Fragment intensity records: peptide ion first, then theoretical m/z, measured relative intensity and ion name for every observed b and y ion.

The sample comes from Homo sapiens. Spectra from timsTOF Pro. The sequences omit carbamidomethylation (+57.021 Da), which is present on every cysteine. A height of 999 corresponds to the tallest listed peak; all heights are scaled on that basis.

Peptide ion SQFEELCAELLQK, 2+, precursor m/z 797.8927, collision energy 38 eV
216.0979|846 "b2";
275.1714|444 "y2";
363.1663|721 "b3";
388.2554|618 "y3";
492.2089|472 "b4";
501.3395|562 "y4";
621.2515|430 "b5";
630.3821|347 "y5";
701.4192|451 "y6";
734.3356|999 "b6";
861.4499|284 "y7";
894.3662|69 "b7";
965.4033|402 "b8";
974.5339|534 "y8";
1094.4459|451 "b9";
1103.5765|437 "y9";
1207.5299|208 "b10";
1232.6191|354 "y10";
1379.6875|381 "y11";
1448.6726|166 "b12"

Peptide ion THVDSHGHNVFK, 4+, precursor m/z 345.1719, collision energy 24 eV
227.1082|189 "b4 2+";
239.1139|961 "b2";
294.1812|999 "y2";
338.1823|626 "b3";
351.1901|135 "y6 2+";
393.2496|70 "y3";
436.1939|421 "b8 2+";
453.2092|475 "b4";
507.2926|335 "y4";
540.2413|486 "b5";
616.2838|232 "b11 2+";
644.3515|346 "y5";
677.3002|265 "b6";
701.3729|194 "y6";
734.3217|535 "b7";
838.4318|54 "y7"

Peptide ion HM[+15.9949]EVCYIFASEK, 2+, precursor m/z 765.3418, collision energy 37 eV
363.1874|314 "y3";
414.1442|569 "b3";
434.2245|349 "y4";
513.2126|999 "b4";
581.2930|685 "y5";
673.2432|581 "b5";
694.3770|581 "y6";
836.3066|116 "b6";
857.4404|407 "y7";
949.3906|453 "b7";
1017.4710|279 "y8";
1167.4962|581 "b9";
1245.5820|244 "y10";
1254.5282|302 "b10";
1392.6174|500 "y11"

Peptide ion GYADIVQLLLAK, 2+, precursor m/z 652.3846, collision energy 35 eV
218.1499|282 "y2";
221.0921|239 "b2";
407.1561|228 "b4";
444.3181|293 "y4";
520.2402|999 "b5";
557.4021|727 "y5";
685.4607|489 "y6";
784.5291|630 "y7";
897.6132|228 "y8";
1012.6401|456 "y9";
1083.6772|326 "y10"

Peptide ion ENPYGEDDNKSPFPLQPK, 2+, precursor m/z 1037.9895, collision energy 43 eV
244.1656|999 "y2";
372.2242|388 "y3";
504.2089|820 "b4";
582.3610|552 "y5";
690.2729|581 "b6";
729.4294|597 "y6";
826.4822|969 "y7";
913.5142|835 "y8"

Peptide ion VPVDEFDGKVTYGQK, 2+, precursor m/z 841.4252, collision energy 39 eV
296.1969|364 "b3";
332.1928|572 "y3";
411.2238|260 "b4";
495.2562|572 "y4";
540.2664|229 "b5";
596.3038|999 "y5";
687.3348|250 "b6";
695.3723|489 "y6";
802.3618|510 "b7";
823.4672|343 "y7";
859.3832|406 "b8";
880.4887|343 "y8";
987.4782|333 "b9";
995.5156|250 "y9";
1086.5466|427 "b10";
1142.5841|541 "y10";
1187.5942|479 "b11";
1271.6266|884 "y11";
1350.6576|479 "b12";
1386.6536|448 "y12";
1485.7220|114 "y13";
1535.7377|385 "b14"

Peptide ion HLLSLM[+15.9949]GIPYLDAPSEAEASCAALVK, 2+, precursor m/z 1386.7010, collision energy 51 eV
359.2653|389 "y3";
364.2343|473 "b3";
501.3395|473 "y5";
711.3858|494 "b6";
748.4022|505 "y7";
768.4073|547 "b7";
881.4913|999 "b8";
1019.5190|242 "y10";
1141.6074|116 "b10"

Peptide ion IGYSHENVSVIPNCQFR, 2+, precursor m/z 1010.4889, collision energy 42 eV
322.1874|747 "y2";
558.2671|534 "b5";
610.2766|718 "y4";
687.3097|534 "b6";
724.3195|543 "y5";
801.3526|534 "b7";
821.3723|999 "y6";
900.4210|534 "b8";
934.4564|485 "y7";
987.4531|475 "b9";
1033.5248|534 "y8";
1086.5215|582 "b10";
1120.5568|398 "y9";
1199.6055|437 "b11";
1219.6252|398 "y10";
1333.6681|116 "y11"

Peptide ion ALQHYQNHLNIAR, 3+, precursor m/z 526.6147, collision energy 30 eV
246.1561|461 "y2";
359.2401|347 "y3";
362.2166|280 "y6 2+";
371.1876|228 "b6 2+";
419.2381|259 "y7 2+";
450.2459|393 "b4";
473.2831|658 "y4";
483.2674|414 "y8 2+";
564.7991|404 "y9 2+";
586.3671|999 "y5";
610.3020|326 "b10 2+";
613.3093|67 "b5";
633.3286|533 "y10 2+";
697.3578|248 "y11 2+";
702.3625|290 "b12 2+";
723.4260|274 "y6";
741.3679|243 "b6";
837.4689|248 "y7";
855.4108|290 "b7";
965.5275|404 "y8";
992.4697|181 "b8";
1128.5908|228 "y9"

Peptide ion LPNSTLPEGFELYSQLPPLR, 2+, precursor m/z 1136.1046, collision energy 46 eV
325.1870|999 "b3";
385.2558|640 "y3";
412.2191|532 "b4";
482.3085|727 "y4";
513.2667|662 "b5";
595.3926|217 "y5";
626.3508|999 "b6";
723.4512|423 "y6";
810.4832|456 "y7";
852.4462|130 "b8";
973.5466|500 "y8";
1056.5360|586 "b10";
1086.6306|803 "y9";
1185.5786|239 "b11";
1215.6732|228 "y10";
1298.6627|413 "b12";
1362.7416|445 "y11";
1419.7631|293 "y12";
1645.8584|271 "y14"